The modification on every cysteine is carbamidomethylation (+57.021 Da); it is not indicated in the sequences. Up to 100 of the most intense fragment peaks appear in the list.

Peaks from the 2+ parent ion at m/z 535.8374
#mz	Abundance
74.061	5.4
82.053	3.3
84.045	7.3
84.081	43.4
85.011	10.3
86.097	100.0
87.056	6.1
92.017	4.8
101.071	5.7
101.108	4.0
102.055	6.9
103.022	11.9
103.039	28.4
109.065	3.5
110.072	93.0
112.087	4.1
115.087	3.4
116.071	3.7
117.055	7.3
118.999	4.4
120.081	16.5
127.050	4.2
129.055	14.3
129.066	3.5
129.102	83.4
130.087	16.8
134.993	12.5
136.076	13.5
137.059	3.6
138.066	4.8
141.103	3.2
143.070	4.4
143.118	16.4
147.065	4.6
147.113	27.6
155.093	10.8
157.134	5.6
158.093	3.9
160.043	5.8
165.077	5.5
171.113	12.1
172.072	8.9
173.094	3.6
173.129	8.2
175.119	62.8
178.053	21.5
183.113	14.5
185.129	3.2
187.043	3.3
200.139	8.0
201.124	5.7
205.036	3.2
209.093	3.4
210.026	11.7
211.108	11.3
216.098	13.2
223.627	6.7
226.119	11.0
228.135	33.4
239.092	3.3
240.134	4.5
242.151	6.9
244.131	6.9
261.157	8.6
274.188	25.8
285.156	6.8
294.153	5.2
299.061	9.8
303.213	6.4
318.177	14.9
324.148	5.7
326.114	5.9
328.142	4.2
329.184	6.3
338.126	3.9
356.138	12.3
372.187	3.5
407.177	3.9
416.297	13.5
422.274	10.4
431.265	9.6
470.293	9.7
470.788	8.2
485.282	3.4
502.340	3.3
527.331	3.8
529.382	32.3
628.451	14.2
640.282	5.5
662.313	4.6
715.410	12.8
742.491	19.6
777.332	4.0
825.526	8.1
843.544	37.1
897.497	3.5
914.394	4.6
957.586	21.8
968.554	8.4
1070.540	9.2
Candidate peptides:
#1 LNTNVILKR (99%)
Mods: none | Formula: C47H87N15O13 | Error: -0.5 ppm | Explained intensity: 38% | Bond coverage: 8 of 8 | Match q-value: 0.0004 | From protein: Threonine dehydratase, mitochondrial (ILV1, P00927) | Position in protein: 91-99 | Observed mass: 1069.660 Da | Residues the ladder does not order: none
Annotation: 74.06 = immonium T | 84.08 = immonium K-NH3 | 86.10 = immonium L/I | 87.06 = immonium N | 101.11 = immonium K | 112.09 = immonium R-NH3 | 158.09 = y1-NH3 | 175.12 = y1 | 200.14 = a2 | 211.11 = b2-NH3 | 228.14 = b2 | 303.21 = y2 | 329.18 = b3 | 416.30 = y3 | 422.27 = y7++ | 470.29 = y8-H2O++ | 470.79 = y8-NH3++ | 527.33 = p-NH3++ | 529.38 = y4 | 628.45 = y5 | 742.49 = y6 | 825.53 = y7-H2O | 843.54 = y7 | 957.59 = y8

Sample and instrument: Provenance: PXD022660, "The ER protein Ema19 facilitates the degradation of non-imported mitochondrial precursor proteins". The study covers Chlamydomonas reinhardtii and Saccharomyces cerevisiae. The protease here was trypsin. Instrument | Q Exactive HF. Note that fragments of known charge are reported as if singly charged.